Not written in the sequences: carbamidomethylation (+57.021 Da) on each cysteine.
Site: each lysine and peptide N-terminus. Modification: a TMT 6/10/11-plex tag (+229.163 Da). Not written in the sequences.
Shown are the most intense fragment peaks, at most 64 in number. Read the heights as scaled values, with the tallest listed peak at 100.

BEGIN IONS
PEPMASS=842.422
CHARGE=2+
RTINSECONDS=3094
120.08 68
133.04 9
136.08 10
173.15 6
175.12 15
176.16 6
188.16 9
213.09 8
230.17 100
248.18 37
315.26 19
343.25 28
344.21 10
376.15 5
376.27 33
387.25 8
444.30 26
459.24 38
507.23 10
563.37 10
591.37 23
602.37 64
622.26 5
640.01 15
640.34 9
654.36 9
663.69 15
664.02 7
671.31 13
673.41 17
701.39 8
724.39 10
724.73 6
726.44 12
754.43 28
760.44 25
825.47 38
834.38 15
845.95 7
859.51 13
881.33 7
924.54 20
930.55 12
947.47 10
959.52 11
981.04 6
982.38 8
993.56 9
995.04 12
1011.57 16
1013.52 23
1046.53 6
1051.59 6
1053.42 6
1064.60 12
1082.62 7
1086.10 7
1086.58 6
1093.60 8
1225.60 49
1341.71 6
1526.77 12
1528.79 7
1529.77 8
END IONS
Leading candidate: NDPDYIVMQFGR
Confidence in the match: 0.99
Lower-ranked matches: none
Chemical formula: C72[13C]4H115N18[15N]O22S
Bonds covered: 7 of 11
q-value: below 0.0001
Observed mass: 1682.829 Da
Fragment ions: 175.12 [y1] | 1013.52 [y8] | 1225.60 [y10] | 344.21 [b1] | 459.24 [b2] | 671.31 [b4] | 834.38 [b5] | 947.47 [b6] | 1046.53 [b7] | 376.15 [int. PDY] | 120.08 [Imm-F] | 136.08 [Imm-Y] | 230.17 [tag ion]

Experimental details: Species: Homo sapiens. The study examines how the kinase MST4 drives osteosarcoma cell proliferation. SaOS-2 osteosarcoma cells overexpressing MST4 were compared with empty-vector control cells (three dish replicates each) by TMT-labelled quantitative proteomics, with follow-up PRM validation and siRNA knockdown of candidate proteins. Proteolysis was carried out with trypsin. Instrument = Orbitrap Fusion; fragmentation = HCD.